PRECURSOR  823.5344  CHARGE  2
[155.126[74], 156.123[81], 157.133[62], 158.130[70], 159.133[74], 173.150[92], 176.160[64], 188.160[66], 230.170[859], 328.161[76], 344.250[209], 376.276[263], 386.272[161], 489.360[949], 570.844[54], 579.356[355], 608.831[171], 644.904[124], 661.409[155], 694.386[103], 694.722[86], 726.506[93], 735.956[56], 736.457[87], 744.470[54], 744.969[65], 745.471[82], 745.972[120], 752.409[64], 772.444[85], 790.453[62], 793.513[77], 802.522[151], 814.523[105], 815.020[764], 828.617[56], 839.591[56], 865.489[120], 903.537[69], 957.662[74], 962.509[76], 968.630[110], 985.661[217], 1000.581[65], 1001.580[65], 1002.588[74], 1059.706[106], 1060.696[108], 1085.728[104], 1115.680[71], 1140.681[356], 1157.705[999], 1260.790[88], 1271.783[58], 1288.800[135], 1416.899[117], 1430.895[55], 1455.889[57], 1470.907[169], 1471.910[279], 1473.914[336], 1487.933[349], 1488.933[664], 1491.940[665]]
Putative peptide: [TMT6plex]-RK[TMT6plex]LEGDLK[TMT6plex] - 0.99
PTMs: a TMT 6/10/11-plex tag on the N-terminus, a TMT 6/10/11-plex tag on K2 and a TMT 6/10/11-plex tag on K8
Explained intensity: 51%
Cleavages seen: 6 of 7
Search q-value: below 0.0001
Marked peaks:
- 376.276: y1
- 489.360: y2
- 661.409: y4
- 790.453: y5
- 903.537: y6
- 1260.790: y7
- 386.272: b1
- 985.661: b4
- 1157.705: b6
- 579.356: b6²⁺
- 772.444: y5-H2O
- 726.506: b2-NH3
- 839.591: b3-NH3
- 968.630: b4-NH3
- 1140.681: b6-NH3
- 570.844: b6-NH3²⁺
- 828.617: a3
- 957.662: a4
- 814.523: prec-H2O²⁺
- 815.020: prec-NH3²⁺
- 230.170: intact tag

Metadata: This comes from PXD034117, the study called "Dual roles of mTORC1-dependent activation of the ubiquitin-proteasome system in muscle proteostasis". The sample analysed here came from Mus musculus. Recorded for this sample: material: skeletal muscle. Digestion enzyme: trypsin. The mass spectrometer was Q Exactive HF.